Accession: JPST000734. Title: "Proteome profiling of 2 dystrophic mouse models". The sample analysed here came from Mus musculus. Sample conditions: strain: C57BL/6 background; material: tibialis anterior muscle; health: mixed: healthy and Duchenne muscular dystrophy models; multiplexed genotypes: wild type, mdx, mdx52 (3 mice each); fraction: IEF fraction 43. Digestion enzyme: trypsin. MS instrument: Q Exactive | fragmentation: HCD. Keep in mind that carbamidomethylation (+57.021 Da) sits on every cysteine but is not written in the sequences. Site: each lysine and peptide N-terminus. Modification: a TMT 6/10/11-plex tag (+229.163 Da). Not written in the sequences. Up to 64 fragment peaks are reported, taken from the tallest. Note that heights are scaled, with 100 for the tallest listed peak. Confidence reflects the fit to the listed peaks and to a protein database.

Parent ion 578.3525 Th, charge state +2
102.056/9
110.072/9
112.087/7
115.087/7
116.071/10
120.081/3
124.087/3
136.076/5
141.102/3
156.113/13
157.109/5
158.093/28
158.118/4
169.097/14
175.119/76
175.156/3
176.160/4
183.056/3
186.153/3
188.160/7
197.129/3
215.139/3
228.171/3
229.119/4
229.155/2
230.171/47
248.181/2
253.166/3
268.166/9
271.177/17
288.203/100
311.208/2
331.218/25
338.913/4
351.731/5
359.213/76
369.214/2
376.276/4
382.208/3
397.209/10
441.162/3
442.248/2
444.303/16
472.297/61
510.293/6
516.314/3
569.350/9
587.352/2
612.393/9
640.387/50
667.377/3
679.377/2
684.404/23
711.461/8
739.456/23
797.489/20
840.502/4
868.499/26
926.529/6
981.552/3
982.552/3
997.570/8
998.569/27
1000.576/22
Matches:
1) ELPAVELR (99%)
Theoretical neutral mass: 1154.6862 Da
Matched intensity: 79%
Source protein: Ubiquitin carboxyl-terminal hydrolase 3 (Usp3, Q91W36)
Protein's organism: Mus musculus
Precursor neutral mass: 1154.690 Da
Interpreted peaks: [(175.12, "y(1) +R"), (288.20, "y(2) +L"), (516.31, "y(4) +VE"), (587.35, "y(5) +A"), (684.40, "y(6) +P"), (797.49, "y(7) +L"), (359.21, "b(1) +E"), (472.30, "b(2) +L"), (569.35, "b(3) +P"), (640.39, "b(4) +A"), (739.46, "b(5) +V"), (868.50, "b(6) +E"), (157.11, "y(1)-H2O"), (158.09, "y(1)-NH3"), (271.18, "y(2)-NH3"), (667.38, "y(6)-NH3"), (331.22, "a(1)"), (444.30, "a(2)"), (612.39, "a(4)"), (711.46, "a(5)"), (840.50, "a(6)"), (141.10, "internal PA-CO"), (169.10, "internal PA"), (229.12, "internal VE"), (268.17, "internal PAV"), (397.21, "internal PAVE"), (510.29, "internal PAVEL"), (102.06, "Imm-E"), (112.09, "Imm-R-NH3"), (230.17, "whole tag")]